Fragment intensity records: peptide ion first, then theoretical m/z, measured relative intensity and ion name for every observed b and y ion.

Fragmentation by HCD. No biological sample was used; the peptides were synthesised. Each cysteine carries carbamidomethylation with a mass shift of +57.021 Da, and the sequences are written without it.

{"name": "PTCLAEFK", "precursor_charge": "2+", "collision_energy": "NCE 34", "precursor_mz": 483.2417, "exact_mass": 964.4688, "data": [[147.1128, 94, "y(1)"], [199.1077, 31, "b(2)"], [294.1812, 99, "y(2)"], [359.1384, 27, "b(3)"], [384.1915, 10, "y(6) 2+"], [423.2238, 22, "y(3)"], [472.2224, 16, "b(4)"], [494.2609, 49, "y(4)"], [543.2595, 14, "b(5)"], [607.3450, 37, "y(5)"], [672.3021, 6, "b(6)"], [767.3756, 64, "y(6)"], [868.4233, 100, "y(7)"]]}

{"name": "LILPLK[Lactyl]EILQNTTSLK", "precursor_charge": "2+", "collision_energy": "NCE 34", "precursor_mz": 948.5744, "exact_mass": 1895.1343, "data": [[147.1128, 15, "y(1)"], [227.1754, 60, "b(2)"], [347.2289, 11, "y(3)"], [663.3672, 14, "y(6)"], [730.4219, 8, "y(12) 2+"], [778.9484, 24, "y(13) 2+"], [791.4258, 8, "y(7)"], [835.4904, 12, "y(14) 2+"], [879.5550, 6, "b(7)"], [904.5098, 100, "y(8)"], [1017.5939, 26, "y(9)"], [1146.6365, 36, "y(10)"], [1346.7526, 22, "y(11)"], [1459.8367, 8, "y(12)"], [1556.8894, 29, "y(13)"]]}

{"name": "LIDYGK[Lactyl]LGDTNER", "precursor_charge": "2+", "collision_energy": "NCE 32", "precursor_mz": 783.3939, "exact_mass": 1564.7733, "data": [[175.1190, 100, "y(1)"], [227.1754, 38, "b(2)"], [342.2024, 37, "b(3)"], [346.1539, 4, "y(6) 2+"], [418.2045, 19, "y(3)"], [505.2657, 3, "b(4)"], [519.2521, 33, "y(4)"], [634.2791, 2, "y(5)"], [691.3005, 74, "y(6)"], [762.4033, 2, "b(6)"], [804.3846, 61, "y(7)"], [932.5088, 4, "b(8)"], [1004.5007, 18, "y(8)"], [1061.5222, 55, "y(9)"], [1148.5834, 3, "b(10)"], [1224.5854, 17, "y(10)"], [1339.6124, 46, "y(11)"]]}

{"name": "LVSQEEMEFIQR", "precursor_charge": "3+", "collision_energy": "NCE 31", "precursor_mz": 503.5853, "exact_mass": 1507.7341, "data": [[175.1190, 100, "y(1)"], [208.6344, 8, "y(3) 2+"], [213.1598, 45, "b(2)"], [282.1686, 6, "y(4) 2+"], [300.1918, 7, "b(3)"], [303.1775, 50, "y(2)"], [416.2616, 47, "y(3)"], [428.2504, 9, "b(4)"], [557.2930, 15, "b(5)"], [563.3300, 86, "y(4)"], [686.3356, 23, "b(6)"], [692.3726, 36, "y(5)"], [698.3323, 1, "y(11) 2+"], [817.3760, 5, "b(7)"], [823.4131, 21, "y(6)"], [946.4186, 6, "b(8)"], [952.4557, 6, "y(7)"], [1081.4983, 2, "y(8)"], [1093.4871, 1, "b(9)"]]}

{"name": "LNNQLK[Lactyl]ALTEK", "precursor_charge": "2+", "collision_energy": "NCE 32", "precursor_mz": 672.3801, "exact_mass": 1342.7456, "data": [[147.1128, 45, "y(1)"], [228.1343, 77, "b(2)"], [276.1554, 26, "y(2)"], [342.1772, 31, "b(3)"], [377.2031, 73, "y(3)"], [427.7402, 3, "b(7) 2+"], [437.7658, 1, "y(7) 2+"], [470.2358, 23, "b(4)"], [484.2822, 1, "b(8) 2+"], [490.2871, 32, "y(4)"], [501.7951, 3, "y(8) 2+"], [534.8060, 1, "b(9) 2+"], [558.8166, 7, "y(9) 2+"], [561.3243, 89, "y(5)"], [583.3198, 10, "b(5)"], [599.3273, 3, "b(10) 2+"], [615.8381, 4, "y(10) 2+"], [761.4404, 100, "y(6)"], [783.4359, 3, "b(6)"], [854.4730, 4, "b(7)"], [874.5244, 78, "y(7)"], [967.5571, 1, "b(8)"], [1002.5830, 24, "y(8)"], [1116.6259, 44, "y(9)"], [1230.6688, 13, "y(10)"]]}

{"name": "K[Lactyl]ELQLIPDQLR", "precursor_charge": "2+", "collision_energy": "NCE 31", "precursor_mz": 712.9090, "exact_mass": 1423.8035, "data": [[175.1190, 18, "y(1)"], [288.2030, 6, "y(2)"], [330.1660, 55, "b(2)"], [416.2616, 20, "y(3)"], [443.2500, 39, "b(3)"], [447.7684, 1, "b(7) 2+"], [531.2885, 4, "y(4)"], [571.3086, 22, "b(4)"], [625.8531, 1, "b(10) 2+"], [628.3413, 100, "y(5)"], [684.3926, 10, "b(5)"], [741.4254, 33, "y(6)"], [797.4767, 4, "b(6)"], [854.5094, 28, "y(7)"], [982.5680, 23, "y(8)"], [1095.6521, 25, "y(9)"], [1137.6150, 1, "b(9)"], [1224.6947, 5, "y(10)"]]}

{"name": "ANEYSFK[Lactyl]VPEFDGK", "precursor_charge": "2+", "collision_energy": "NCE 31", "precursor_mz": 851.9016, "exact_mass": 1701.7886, "data": [[147.1128, 21, "y(1)"], [186.0873, 25, "b(2)"], [204.1343, 12, "y(2)"], [315.1299, 35, "b(3)"], [319.1612, 7, "y(3)"], [466.2296, 15, "y(4)"], [478.1932, 3, "b(4)"], [496.2584, 3, "y(8) 2+"], [506.2427, 1, "b(8) 2+"], [569.7926, 3, "y(9) 2+"], [595.2722, 5, "y(5)"], [613.3086, 8, "y(10) 2+"], [692.3250, 100, "y(6)"], [712.2937, 2, "b(6)"], [791.3934, 23, "y(7)"], [912.4098, 3, "b(7)"], [991.5095, 10, "y(8)"], [1138.5779, 15, "y(9)"], [1225.6100, 8, "y(10)"], [1388.6732, 2, "y(11)"]]}

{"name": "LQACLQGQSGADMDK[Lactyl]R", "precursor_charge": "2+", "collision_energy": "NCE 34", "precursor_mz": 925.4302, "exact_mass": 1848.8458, "data": [[175.1190, 100, "y(1)"], [242.1499, 23, "b(2)"], [313.1870, 47, "b(3)"], [375.2350, 42, "y(2)"], [621.3025, 21, "y(4)"], [951.4200, 11, "y(8)"], [1114.5310, 46, "b(11)"], [1136.5001, 22, "y(10)"]]}

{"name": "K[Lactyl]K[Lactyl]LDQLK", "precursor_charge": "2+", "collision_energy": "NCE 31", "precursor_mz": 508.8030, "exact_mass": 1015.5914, "data": [[147.1128, 100, "y(1)"], [260.1969, 19, "y(2)"], [315.1789, 6, "b(4) 2+"], [388.2554, 12, "y(3)"], [401.2395, 62, "b(2)"], [408.7449, 3, "y(6) 2+"], [503.2824, 20, "y(4)"], [514.3235, 10, "b(3)"], [616.3665, 77, "y(5)"], [629.3505, 12, "b(4)"], [757.4091, 14, "b(5)"], [816.4825, 48, "y(6)"], [870.4931, 4, "b(6)"]]}

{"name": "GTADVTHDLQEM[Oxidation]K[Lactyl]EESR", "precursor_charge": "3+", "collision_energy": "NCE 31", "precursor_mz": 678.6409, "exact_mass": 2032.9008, "data": [[159.0764, 100, "b(2)"], [175.1190, 55, "y(1)"], [230.1135, 15, "b(3)"], [262.1510, 44, "y(2)"], [345.1405, 14, "b(4)"], [360.6798, 3, "y(5) 2+"], [391.1936, 66, "y(3)"], [434.1975, 21, "y(6) 2+"], [444.2089, 3, "b(5)"], [455.7169, 30, "b(9) 2+"], [519.7462, 1, "b(10) 2+"], [520.2361, 54, "y(4)"], [545.2566, 3, "b(6)"], [562.7480, 15, "y(8) 2+"], [720.3522, 71, "y(5)"], [745.3330, 33, "y(11) 2+"], [795.8569, 58, "y(12) 2+"], [797.3424, 16, "b(8)"], [845.3911, 28, "y(13) 2+"], [867.3876, 38, "y(6)"], [902.9045, 18, "y(14) 2+"], [910.4265, 29, "b(9)"], [938.4231, 88, "y(15) 2+"], [996.4302, 43, "y(7)"], [1038.4851, 25, "b(10)"], [1124.4888, 21, "y(8)"], [1237.5729, 10, "y(9)"], [1314.5631, 5, "b(12)"], [1352.5999, 17, "y(10)"]]}

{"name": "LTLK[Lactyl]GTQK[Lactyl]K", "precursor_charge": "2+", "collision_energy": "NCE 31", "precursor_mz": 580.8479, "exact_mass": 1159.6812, "data": [[147.1128, 50, "y(1)"], [215.1390, 50, "b(2)"], [328.2231, 2, "b(3)"], [347.2289, 25, "y(2)"], [417.2400, 25, "y(6) 2+"], [473.7820, 24, "y(7) 2+"], [475.2875, 15, "y(3)"], [528.3392, 3, "b(4)"], [576.3351, 11, "y(4)"], [585.3607, 1, "b(5)"], [633.3566, 100, "y(5)"], [686.4083, 1, "b(6)"], [833.4727, 56, "y(6)"], [946.5568, 46, "y(7)"], [1047.6045, 15, "y(8)"]]}